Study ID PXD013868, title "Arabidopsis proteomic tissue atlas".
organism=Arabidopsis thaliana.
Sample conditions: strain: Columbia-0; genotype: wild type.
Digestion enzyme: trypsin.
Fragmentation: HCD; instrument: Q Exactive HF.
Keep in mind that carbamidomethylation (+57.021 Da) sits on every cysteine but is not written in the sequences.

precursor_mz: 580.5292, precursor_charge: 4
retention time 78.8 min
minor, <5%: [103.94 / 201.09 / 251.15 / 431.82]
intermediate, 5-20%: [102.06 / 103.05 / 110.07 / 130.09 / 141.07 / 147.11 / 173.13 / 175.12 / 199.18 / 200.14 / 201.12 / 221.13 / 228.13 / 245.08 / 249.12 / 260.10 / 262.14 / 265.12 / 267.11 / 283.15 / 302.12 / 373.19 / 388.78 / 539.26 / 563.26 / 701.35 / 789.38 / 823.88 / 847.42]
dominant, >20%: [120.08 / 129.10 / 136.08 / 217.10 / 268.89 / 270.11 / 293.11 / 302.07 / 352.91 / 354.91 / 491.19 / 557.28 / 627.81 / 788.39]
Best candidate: QMLTTVDEFTVEHPWKDDK (confidence 90%)
Modified residues: none
Elemental formula: C103H155N25O34S
Calculated monoisotopic mass: 2318.0889 Da
Precursor error: -0.5 ppm
Matched intensity: 36%
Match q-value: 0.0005
Observed mass: 2318.088 Da
Stretches of unproven order: Q1-M2, T4-D7, T10-H13, P14-D17
Labelled peaks: immonium E = 102.06 | immonium H = 110.07 | immonium F = 120.08 | y1-H2O = 129.10 | y1-NH3 = 130.09 | y1 = 147.11 | b2 = 260.10 | y2 = 262.14 | b3 = 373.19 | b5-H2O = 557.28 | y10^2 = 627.81 | y11^2 = 701.35 | y6 = 788.39 | b7 = 789.38